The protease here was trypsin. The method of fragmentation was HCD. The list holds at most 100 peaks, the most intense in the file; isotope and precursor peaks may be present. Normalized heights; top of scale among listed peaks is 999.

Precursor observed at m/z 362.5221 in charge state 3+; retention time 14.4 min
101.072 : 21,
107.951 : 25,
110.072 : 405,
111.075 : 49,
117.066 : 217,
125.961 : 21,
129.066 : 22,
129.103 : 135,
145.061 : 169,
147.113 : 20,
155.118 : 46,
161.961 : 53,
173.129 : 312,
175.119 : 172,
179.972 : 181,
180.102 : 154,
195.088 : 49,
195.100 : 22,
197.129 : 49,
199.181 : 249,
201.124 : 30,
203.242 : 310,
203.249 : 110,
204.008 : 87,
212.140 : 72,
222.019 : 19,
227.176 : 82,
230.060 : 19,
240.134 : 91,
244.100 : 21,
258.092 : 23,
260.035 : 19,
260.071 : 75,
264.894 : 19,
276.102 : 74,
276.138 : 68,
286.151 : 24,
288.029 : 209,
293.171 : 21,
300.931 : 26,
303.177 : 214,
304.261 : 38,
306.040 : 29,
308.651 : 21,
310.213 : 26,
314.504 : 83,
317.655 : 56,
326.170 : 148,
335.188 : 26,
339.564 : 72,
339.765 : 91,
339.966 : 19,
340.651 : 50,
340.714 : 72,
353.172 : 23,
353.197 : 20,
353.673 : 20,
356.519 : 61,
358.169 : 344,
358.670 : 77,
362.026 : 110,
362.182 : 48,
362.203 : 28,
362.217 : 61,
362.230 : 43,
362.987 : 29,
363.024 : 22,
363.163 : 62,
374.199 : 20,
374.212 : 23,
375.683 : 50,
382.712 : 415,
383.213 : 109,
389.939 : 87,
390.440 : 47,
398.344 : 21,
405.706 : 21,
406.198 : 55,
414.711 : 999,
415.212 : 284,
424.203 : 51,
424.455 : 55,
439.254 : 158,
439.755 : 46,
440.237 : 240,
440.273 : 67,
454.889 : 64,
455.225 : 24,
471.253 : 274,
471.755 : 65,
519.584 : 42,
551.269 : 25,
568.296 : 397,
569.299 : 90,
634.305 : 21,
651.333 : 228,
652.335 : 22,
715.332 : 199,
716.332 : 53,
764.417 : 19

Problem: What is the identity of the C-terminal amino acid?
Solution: Arginine, symbol R.

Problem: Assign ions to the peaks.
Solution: 175.119: y1 +R | 303.177: y2 +Q | 440.237: y3 +H | 568.296: y4 +Q | 715.332: y5 +M[+15.9949] | 358.169: y5++ | 414.711: y6++ +L | 471.253: y7++ +L | 314.504: y7+++ | 145.061: b2 +GS | 286.151: y2-NH3 | 551.269: y4-NH3 | 276.138: y4-NH3++ | 651.333: y5-CH4SO | 326.170: y5-CH4SO++ | 764.417: y6-CH4SO | 382.712: y6-CH4SO++ | 406.198: y6-NH3++ | 439.254: y7-CH4SO++ | 240.134: b3-H2O | 117.066: a2 | 356.519: parent-H2O+++ | 173.129: SL-CO internal | 199.181: LL-CO internal | 201.124: SL internal | 227.176: LL internal | 276.102: M[+15.9949]Q internal | 374.212: LLM[+15.9949] internal | 101.072: imm Q | 110.072: imm H | 111.075: imm H isotope | 358.670: y5++ isotope | 383.213: y6-CH4SO++ isotope | 415.212: y6++ isotope | 439.755: y7-CH4SO++ isotope | 471.755: y7++ isotope | 569.299: y4 isotope | 652.335: y5-CH4SO isotope | 716.332: y5 isotope

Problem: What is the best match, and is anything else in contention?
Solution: GSLLM[+15.9949]QHQR - very strong, 99%